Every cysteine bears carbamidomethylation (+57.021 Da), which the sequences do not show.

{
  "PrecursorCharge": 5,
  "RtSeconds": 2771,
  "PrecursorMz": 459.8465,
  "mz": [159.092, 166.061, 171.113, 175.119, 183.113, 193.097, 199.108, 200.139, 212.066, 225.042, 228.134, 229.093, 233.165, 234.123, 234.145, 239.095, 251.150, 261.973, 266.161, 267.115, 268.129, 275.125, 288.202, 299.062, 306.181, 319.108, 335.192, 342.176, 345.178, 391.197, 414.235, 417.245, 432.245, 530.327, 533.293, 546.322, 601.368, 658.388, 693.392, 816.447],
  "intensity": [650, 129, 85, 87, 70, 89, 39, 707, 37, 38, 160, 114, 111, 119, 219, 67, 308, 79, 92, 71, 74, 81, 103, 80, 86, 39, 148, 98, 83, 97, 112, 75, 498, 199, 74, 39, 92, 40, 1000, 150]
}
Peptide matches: {"IHKPGYGVHNVFINWTPTSK": "good"}
Modifications: none | Molecular formula: C108H159N29O27 | Calculated mass: 2294.1960 Da | Mass error: +0.0 ppm | Intensity explained: 21% | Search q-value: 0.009 | Precursor neutral mass: 2294.196 Da
Assigned peaks: 234.145 y2, 251.150 b2, 335.192 y3, 414.235 y4-H2O, 432.245 y4, 533.293 y5
Probably mixed in: NIYLELR [z=2] - 175.119 y1, 228.134 b2, 288.202 y2, 391.197 b3, 417.245 y3, 530.327 y4, 693.392 y5

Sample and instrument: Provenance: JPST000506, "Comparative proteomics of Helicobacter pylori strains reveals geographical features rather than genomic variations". Conditions of this sample: organism: Helicobacter pylori. The protein sample was treated with trypsin for digestion.